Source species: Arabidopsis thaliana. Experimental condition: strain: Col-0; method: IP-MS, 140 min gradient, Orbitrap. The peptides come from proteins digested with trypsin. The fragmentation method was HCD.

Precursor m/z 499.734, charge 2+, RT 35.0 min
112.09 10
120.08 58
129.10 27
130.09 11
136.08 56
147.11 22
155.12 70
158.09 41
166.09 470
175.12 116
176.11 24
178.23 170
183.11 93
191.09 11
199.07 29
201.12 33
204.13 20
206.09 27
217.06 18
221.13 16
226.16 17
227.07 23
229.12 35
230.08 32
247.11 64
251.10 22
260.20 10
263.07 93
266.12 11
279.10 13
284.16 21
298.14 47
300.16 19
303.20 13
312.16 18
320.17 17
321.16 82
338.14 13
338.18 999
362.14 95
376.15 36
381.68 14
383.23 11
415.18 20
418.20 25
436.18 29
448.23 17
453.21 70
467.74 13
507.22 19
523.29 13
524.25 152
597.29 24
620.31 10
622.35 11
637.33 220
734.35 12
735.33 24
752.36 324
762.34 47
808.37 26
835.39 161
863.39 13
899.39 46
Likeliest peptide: VM[+15.9949]DLADYR, high, 99%
Modified residues: oxidation on M2
Monoisotopic mass: 997.4539 Da
Backbone bonds with an ion: 7 of 7
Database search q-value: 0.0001
Neutral mass: 997.453 Da
Peak annotations:
| m/z | ion |
|---|---|
| 112.09 | immonium R-NH3 |
| 136.08 | immonium Y |
| 158.09 | y1-NH3+ |
| 175.12 | y1+ |
| 183.11 | b2-CH4SO+ |
| 201.12 | int(DL-CO) |
| 229.12 | int(DL) |
| 247.11 | b2+ |
| 251.10 | int(DY-CO) |
| 263.07 | int(M[+15.9949]D) |
| 279.10 | int(DY) |
| 298.14 | b3-CH4SO+ |
| 300.16 | int(DLA) |
| 321.16 | y2-NH3+ |
| 338.18 | y2+ |
| 362.14 | b3+ |
| 376.15 | int(M[+15.9949]DL) |
| 415.18 | int(DLAD) |
| 436.18 | y3-NH3+ |
| 453.21 | y3+ |
| 467.74 | precursor-CH4SO++ |
| 507.22 | y4-NH3+ |
| 524.25 | y4+ |
| 597.29 | b6-CH4SO+ |
| 620.31 | y5-NH3+ |
| 637.33 | y5+ |
| 734.35 | y6-H2O+ |
| 735.33 | y6-NH3+ |
| 752.36 | y6+ |
| 835.39 | y7-CH4SO+ |
| 899.39 | y7+ |